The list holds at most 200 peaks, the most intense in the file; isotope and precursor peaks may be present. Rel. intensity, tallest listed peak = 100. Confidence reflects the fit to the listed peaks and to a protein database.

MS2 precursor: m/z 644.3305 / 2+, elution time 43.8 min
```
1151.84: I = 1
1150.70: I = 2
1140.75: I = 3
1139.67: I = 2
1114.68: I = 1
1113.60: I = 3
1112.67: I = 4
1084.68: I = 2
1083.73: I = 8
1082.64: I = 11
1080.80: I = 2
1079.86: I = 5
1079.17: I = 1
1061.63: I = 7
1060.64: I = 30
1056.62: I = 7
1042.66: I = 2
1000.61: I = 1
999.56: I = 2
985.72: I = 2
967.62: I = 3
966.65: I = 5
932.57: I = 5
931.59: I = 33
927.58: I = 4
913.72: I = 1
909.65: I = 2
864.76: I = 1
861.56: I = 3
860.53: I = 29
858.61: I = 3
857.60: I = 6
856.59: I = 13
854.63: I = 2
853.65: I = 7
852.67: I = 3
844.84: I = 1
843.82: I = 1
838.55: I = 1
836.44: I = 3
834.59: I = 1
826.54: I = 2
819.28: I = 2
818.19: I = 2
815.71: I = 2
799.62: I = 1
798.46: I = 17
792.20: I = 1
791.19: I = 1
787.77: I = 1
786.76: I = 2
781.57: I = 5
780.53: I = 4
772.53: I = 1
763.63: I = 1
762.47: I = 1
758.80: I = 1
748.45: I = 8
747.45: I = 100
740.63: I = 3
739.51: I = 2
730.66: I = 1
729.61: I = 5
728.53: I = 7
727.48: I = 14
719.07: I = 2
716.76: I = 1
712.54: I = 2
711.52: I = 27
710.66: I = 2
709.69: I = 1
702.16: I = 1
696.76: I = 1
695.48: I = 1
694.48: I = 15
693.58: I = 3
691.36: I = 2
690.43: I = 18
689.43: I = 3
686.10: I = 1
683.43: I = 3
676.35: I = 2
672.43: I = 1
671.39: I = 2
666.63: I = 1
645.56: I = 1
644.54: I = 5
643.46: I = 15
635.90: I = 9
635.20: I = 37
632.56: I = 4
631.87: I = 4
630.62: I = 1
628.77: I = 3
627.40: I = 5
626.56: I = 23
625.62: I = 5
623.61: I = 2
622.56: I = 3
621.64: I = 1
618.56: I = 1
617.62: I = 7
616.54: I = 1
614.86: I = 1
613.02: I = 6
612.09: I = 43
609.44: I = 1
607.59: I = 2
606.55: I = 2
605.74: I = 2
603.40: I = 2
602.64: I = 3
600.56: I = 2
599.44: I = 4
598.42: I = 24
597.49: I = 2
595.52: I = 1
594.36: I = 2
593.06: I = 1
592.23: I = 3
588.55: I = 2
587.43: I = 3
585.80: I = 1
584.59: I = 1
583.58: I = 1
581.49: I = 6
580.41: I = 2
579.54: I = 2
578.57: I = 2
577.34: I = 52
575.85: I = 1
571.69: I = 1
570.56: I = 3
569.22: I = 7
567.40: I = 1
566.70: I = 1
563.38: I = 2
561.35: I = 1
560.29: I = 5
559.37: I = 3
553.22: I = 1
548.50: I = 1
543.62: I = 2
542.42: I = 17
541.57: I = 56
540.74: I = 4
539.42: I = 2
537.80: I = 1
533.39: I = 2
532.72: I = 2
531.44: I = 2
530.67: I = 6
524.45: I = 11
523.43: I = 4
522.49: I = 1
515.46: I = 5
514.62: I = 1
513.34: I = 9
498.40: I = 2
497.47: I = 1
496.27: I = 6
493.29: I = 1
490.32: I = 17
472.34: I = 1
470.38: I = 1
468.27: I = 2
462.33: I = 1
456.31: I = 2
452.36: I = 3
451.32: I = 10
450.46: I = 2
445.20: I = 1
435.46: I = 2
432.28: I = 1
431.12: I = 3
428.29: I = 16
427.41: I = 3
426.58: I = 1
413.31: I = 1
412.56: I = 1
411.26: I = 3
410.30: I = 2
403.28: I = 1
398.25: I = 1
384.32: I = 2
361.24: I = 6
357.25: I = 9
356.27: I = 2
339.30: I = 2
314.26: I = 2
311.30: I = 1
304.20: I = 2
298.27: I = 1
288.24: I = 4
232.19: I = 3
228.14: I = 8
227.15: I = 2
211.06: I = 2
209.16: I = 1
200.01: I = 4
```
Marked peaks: {"228.14": "b2", "232.19": "y2", "339.30": "b3-H2O", "357.25": "b3", "361.24": "y3", "411.26": "b4-NH3", "428.29": "b4", "490.32": "y4", "513.34": "a5", "523.43": "b5-H2O", "524.45": "b5-NH3", "541.57": "b5", "542.42": "b5 M+1", "559.37": "y5-H2O", "560.29": "y5-NH3", "561.35": "y5-NH3 M+1", "577.34": "y5", "598.42": "b6", "599.44": "b6 M+1", "635.20": "precursor-H2O++", "690.43": "y6", "691.36": "y6 M+1", "694.48": "b7-NH3", "695.48": "b7-NH3 M+1", "711.52": "b7", "712.54": "b7 M+1", "747.45": "y7", "748.45": "y7 M+1", "780.53": "b8-H2O", "781.57": "b8-NH3", "798.46": "b8", "799.62": "b8 M+1", "860.53": "y8", "861.56": "y8 M+1", "909.65": "b9-H2O", "927.58": "b9", "931.59": "y9", "932.57": "y9 M+1", "1042.66": "y10-H2O", "1056.62": "b10", "1060.64": "y10", "1061.63": "y10 M+1"}
Sequence: NLEALGLSEEGR (confidence 99%)
Modifications: none | Theoretical neutral mass: 1286.6466 Da | Mass error: -0.2 ppm | Intensity explained: 56% | Bond coverage: 9 of 11 | Residues the ladder does not order: N1-L2, G11-R12

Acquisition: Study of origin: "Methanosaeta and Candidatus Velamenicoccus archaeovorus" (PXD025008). Sample conditions: run type: fraction series; organism: Methanosaeta and Candidatus Velamenicoccus archaeovorus (enrichment culture); material: cells; medium: methanogenic medium with limonene as carbon source; fraction: gel slice 10. Cleavage enzyme: trypsin. MS2 spectra: CID, acquired on LTQ Orbitrap Velos. Fragment m/z values are accurate only to about 0.5.